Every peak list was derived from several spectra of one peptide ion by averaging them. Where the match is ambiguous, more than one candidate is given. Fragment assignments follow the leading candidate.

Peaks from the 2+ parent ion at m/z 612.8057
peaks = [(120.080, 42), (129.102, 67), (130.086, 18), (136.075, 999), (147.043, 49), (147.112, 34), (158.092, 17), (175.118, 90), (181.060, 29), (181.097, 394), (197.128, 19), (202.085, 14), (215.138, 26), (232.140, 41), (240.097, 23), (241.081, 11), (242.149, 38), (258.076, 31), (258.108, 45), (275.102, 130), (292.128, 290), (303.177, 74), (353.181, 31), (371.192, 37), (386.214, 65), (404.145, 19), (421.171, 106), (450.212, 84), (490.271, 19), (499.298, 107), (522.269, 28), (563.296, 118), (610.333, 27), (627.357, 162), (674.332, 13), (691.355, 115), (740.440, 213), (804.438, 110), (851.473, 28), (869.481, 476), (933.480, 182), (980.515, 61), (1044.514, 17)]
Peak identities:
175.118  y1
232.140  y2
303.177  y3
450.212  y4
563.296  y5
691.355  y6
804.438  y7
933.480  y8
292.128  b2
421.171  b3
158.092  y1-NH3
386.214  y4-CH4SO
499.298  y5-CH4SO
627.357  y6-CH4SO
674.332  y6-NH3
740.440  y7-CH4SO
869.481  y8-CH4SO
1044.514  y9-NH3
522.269  y9-H2O²⁺
275.102  b2-NH3
404.145  b3-NH3
240.097  int QE-H2O
242.149  int LQ
258.108  int QE
353.181  int QEL-H2O
371.192  int QEL
136.075  Y immonium
Peptide call: YQELQIM[Oxidation]AGR, near certain, 99%
Chemical formula: C52H85N15O17S
Theoretical neutral mass: 1223.5969 Da
Intensity explained: 81%
Cleavages seen: 8 of 9

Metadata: Derived from Homo sapiens. The data were collected using HCD fragmentation.